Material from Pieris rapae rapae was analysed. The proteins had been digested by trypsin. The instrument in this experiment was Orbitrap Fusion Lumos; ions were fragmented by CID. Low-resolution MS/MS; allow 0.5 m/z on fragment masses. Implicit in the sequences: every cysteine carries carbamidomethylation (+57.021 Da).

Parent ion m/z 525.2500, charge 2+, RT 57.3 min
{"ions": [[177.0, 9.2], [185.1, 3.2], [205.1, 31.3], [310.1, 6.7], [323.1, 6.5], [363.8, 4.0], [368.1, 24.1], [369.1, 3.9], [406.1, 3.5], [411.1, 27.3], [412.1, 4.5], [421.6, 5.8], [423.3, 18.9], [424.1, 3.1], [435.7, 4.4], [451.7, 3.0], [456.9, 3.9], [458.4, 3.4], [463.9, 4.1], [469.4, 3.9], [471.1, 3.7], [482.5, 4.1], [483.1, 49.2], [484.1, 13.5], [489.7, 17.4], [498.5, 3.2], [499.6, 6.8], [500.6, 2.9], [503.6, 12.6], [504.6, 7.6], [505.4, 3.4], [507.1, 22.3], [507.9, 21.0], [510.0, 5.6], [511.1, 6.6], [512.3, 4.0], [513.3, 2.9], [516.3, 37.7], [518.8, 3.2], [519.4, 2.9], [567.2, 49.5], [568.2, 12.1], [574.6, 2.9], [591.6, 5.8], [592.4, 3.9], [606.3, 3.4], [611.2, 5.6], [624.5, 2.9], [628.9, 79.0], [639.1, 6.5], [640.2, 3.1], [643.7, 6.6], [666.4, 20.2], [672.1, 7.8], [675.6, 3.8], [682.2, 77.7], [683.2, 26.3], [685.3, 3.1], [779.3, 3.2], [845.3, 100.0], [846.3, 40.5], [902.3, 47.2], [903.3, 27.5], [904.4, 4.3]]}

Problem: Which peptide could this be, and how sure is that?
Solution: FGYDGVTYK, confident

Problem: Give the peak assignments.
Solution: a_2 (177.0) | b_2 (205.1) | y_2 (310.1) | b_3 (368.1) | b_3 isotope (369.1) | y_3 (411.1) | y_3 isotope (412.1) | y_7++ (423.3) | b_4 (483.1) | b_4 isotope (484.1) | precursor-H2O++ (516.3) | y_5 (567.2) | y_5 isotope (568.2) | a_6 (611.2) | b_6 (639.1) | b_6 isotope (640.2) | y_6 (682.2) | y_6 isotope (683.2) | y_7 (845.3) | y_7 isotope (846.3) | y_8 (902.3)

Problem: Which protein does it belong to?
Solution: Uncharacterized protein (PIBRA_LOCUS11837, A0A9P0TRC7, Pieris brassicae), residues 243 to 251 (other genes whose proteins hold it: 1).

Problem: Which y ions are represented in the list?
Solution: y2, y3, y5, y6, y7 and y8.